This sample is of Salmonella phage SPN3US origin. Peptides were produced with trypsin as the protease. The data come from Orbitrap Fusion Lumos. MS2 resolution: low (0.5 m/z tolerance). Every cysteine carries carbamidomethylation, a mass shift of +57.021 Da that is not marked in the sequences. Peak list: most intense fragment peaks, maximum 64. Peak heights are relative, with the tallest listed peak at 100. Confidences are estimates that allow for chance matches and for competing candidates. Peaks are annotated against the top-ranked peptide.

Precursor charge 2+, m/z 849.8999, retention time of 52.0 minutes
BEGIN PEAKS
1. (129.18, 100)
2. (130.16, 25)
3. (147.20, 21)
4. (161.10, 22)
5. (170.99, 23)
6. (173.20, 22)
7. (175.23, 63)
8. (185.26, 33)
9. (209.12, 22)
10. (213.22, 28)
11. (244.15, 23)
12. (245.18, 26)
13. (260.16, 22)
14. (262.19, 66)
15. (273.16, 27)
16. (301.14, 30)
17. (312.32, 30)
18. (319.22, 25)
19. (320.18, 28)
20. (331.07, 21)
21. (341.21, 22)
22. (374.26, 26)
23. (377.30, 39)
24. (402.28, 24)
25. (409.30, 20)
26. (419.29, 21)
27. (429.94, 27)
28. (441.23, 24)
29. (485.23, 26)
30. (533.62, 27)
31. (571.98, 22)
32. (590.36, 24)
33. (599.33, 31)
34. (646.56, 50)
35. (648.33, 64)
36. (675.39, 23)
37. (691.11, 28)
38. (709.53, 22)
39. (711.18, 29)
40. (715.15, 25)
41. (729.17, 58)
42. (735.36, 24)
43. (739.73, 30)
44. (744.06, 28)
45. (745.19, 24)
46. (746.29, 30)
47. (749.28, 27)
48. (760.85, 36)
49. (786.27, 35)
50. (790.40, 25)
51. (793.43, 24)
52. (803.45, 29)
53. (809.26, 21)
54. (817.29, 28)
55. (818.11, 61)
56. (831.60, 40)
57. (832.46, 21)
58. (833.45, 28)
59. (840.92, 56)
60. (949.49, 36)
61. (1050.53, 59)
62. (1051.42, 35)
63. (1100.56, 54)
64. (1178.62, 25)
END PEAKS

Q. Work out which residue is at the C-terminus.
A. The residue is arginine (R).

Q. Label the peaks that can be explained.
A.
* 175.23 = y1
* 262.19 = y2
* 377.30 = y3
* 648.33 = y6
* 949.49 = y9
* 1050.53 = y10
* 1178.62 = y11
* 691.11 = y13 2+
* 319.22 = b2
* 244.15 = y2-H2O
* 245.18 = y2-NH3
* 301.14 = b2-H2O
* 840.92 = parent-H2O 2+

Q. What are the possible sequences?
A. {"(ac)-M(ox)ETTQTSTIASIDSR": "99%"}